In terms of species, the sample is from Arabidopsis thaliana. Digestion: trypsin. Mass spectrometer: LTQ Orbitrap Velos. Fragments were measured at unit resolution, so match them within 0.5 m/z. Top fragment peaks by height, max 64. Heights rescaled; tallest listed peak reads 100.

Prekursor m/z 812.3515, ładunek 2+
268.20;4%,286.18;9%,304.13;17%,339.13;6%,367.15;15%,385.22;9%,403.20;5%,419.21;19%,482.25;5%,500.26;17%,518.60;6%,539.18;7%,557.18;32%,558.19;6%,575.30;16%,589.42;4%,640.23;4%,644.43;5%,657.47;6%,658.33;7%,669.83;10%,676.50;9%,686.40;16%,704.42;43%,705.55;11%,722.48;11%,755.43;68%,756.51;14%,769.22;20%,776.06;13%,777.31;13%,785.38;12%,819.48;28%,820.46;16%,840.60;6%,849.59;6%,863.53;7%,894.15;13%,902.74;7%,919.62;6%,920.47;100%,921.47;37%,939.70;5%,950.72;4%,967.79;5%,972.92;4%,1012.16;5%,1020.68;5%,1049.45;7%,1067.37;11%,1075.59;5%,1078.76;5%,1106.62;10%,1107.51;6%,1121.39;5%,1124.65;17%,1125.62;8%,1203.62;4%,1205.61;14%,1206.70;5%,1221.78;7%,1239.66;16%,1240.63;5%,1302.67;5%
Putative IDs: {"[Delta:H(2)C(2)]-DGSVDGFTPM[Oxidation]GVDER": "good, 85%"}
Modifications: an acetaldehyde adduct on the N-terminus and oxidation on M10
Mass error: +0.1 ppm
Matched intensity: 63%
Backbone bonds with an ion: 10 of 14
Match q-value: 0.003
Order not shown by the fragments: D1-S3, G11-V12, E14-R15
Fragment annotation:
ion	m/z
b3-H2O	268.20
b3	286.18
y2	304.13
b4-H2O	367.15
b4	385.22
y3	419.21
b5-H2O	482.25
b5	500.26
b6-H2O	539.18
b6	557.18
b6+i	558.19
y5	575.30
y12^2	669.83
b7-H2O	686.40
b7	704.42
b7+i	705.55
y6	722.48
y7	819.48
y7+i	820.46
y8	920.47
y8+i	921.47
y9	1067.37
b11 or y10-H2O	1106.62
y10	1124.65
y10+i	1125.62
b12	1205.61
b12+i	1206.70
y11	1239.66
y11+i	1240.63
b13-H2O	1302.67